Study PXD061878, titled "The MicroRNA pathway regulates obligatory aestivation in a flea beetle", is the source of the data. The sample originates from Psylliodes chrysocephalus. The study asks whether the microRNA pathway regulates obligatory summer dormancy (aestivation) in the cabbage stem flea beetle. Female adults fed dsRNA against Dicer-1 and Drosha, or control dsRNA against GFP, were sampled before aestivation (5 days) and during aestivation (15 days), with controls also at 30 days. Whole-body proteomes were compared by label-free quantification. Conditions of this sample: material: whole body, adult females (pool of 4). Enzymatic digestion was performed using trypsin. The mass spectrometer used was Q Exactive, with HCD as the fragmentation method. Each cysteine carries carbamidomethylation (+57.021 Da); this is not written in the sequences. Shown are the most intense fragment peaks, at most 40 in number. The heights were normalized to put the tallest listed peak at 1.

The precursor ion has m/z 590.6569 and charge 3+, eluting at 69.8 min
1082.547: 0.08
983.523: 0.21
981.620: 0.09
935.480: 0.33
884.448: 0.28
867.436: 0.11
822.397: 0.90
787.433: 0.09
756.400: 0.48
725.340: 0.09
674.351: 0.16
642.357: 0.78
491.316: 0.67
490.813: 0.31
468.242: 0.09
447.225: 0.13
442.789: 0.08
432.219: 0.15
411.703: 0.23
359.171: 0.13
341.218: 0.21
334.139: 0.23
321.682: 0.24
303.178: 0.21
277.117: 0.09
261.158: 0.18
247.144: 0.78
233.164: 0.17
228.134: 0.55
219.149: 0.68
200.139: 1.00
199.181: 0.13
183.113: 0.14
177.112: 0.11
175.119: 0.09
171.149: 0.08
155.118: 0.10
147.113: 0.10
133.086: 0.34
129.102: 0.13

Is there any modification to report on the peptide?
No, nothing to report.

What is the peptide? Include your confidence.
#1 NIIFEGIVQNPLEQR | confident

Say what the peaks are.
a2 (200.139), y5 (642.357), b2 (228.134), y6 (756.400), y5(2+) (321.682), internal FEG (334.139), b3 (341.218), y2 (303.178), y8 (983.523), internal IF (261.158), internal IF-CO (233.164), b6 (674.351), y3 (432.219), internal IFEG (447.225), y7-NH3 (867.436), y1 (175.119), b7 (787.433), internal PLEQ (468.242), internal FE (277.117)
Probably mixed in: VFLPNFWMK, 2+, precursor 591.31. Ions: y1 (147.113), b2 (247.144), y5 (725.340), y6 (822.397), y7 (935.480), y8 (1082.547)